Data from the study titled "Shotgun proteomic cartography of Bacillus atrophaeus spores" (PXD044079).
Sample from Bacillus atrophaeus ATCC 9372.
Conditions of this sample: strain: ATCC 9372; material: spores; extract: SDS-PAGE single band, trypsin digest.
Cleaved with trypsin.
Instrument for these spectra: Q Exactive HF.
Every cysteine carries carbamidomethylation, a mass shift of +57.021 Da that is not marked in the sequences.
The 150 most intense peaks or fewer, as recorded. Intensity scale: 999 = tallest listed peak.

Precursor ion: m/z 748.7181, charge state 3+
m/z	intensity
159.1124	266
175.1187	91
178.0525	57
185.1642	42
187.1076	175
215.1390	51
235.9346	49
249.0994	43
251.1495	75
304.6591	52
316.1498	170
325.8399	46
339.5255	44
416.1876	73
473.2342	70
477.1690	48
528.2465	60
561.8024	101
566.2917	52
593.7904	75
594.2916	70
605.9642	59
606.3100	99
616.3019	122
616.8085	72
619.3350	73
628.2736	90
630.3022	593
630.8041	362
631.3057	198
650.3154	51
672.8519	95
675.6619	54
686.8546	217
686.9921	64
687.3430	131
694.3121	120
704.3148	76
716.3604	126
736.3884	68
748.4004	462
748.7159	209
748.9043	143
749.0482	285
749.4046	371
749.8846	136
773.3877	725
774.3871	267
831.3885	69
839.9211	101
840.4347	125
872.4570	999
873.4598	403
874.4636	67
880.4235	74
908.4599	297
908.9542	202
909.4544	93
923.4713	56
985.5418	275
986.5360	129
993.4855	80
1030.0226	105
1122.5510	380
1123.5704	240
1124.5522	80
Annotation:
ion	m/z
y9	872.4570
y8	773.3877
b11^2+	630.3022
y9 13C	873.4598
b10	1122.5510
b11^2+ 13C	630.8041
y17^2+	908.4599
precursor^3+ 13C	749.0482
y10	985.5418
y8 13C	774.3871
a2	159.1124
b12^2+	686.8546
precursor^3+	748.7159
y17^2+ 13C	908.9542
b11^2+ 13C2	631.3057
b2	187.1076
b3	316.1498
y7	716.3604
y11^2+	561.8024
y16^2+	839.9211
y17^2+ 13C2	909.4544
y1	175.1187
b9	993.4855
int(LH)	251.1495
b8	880.4235
b13^2+	736.3884
y9 13C2	874.4636
b5	566.2917
What it could be:
1) SVELHNEALEHIVGGVNSPSR: secure
Modifications: none | Chemical formula: C95H154N30O33 | Theoretical neutral mass: 2243.1295 Da | Intensity explained: 65% | Bonds covered: 12 of 20 | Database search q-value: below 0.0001 | Taxon: Bacillus atrophaeus | Order taken from the database: S1-V2, N6-A8, G15-S20